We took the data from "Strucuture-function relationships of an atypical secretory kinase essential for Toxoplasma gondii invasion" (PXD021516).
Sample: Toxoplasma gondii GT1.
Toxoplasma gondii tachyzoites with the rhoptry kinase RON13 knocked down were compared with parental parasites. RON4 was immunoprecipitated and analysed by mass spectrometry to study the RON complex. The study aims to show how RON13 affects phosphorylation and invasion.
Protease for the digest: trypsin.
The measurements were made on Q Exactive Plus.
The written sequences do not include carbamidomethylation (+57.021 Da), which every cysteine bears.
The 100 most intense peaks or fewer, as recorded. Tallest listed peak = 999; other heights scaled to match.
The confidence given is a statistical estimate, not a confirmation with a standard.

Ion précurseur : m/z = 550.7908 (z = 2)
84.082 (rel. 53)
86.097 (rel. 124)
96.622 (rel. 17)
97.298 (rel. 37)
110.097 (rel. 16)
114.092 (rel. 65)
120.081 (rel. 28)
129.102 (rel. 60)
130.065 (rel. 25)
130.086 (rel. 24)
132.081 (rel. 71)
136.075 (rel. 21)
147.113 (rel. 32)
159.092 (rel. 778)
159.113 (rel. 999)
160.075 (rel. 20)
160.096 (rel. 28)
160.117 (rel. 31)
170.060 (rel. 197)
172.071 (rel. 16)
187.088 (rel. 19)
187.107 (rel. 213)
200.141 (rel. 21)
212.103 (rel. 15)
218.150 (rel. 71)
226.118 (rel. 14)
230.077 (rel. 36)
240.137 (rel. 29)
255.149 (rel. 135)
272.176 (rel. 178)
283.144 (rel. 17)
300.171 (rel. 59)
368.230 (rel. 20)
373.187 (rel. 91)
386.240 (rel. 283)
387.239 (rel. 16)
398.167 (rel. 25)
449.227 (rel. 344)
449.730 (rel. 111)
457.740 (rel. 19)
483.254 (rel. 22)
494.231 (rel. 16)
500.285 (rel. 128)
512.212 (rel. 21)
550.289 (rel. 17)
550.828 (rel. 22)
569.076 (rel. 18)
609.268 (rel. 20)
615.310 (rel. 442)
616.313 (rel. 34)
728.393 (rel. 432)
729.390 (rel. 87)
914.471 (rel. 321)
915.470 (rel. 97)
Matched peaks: 147.113 y1, 218.150 y2, 386.240 y4, 500.285 y5, 615.310 y6, 728.393 y7, 914.471 y8, 457.740 y8(2+), 187.107 b2, 373.187 b3, 129.102 y1-H2O, 130.086 y1-NH3, 200.141 y2-H2O, 368.230 y4-H2O, 483.254 y5-NH3, 449.227 y8-NH3(2+), 159.113 a2, 212.103 internal NP, 230.077 internal DN, 240.137 internal PAA, 272.176 internal WL-CO, 300.171 internal WL, 398.167 internal DNPA, 84.082 immonium K-NH3, 86.097 immonium L/I, 159.092 immonium W, 160.096 immonium W isotope, 160.117 a2 isotope, 449.730 y8-NH3(2+) isotope, 616.313 y6 isotope, 729.390 y7 isotope, 915.470 y8 isotope
Call: SVWLDNPAAK (confident, 99%)
Mods: none
Molecular formula: C50H77N13O15
Theoretical neutral mass: 1099.5662 Da
Precursor error: +0.8 ppm
Cleavages seen: 7 of 9
Taxon: Toxoplasma gondii
Residues the ladder does not order: S1-V2, P7-A8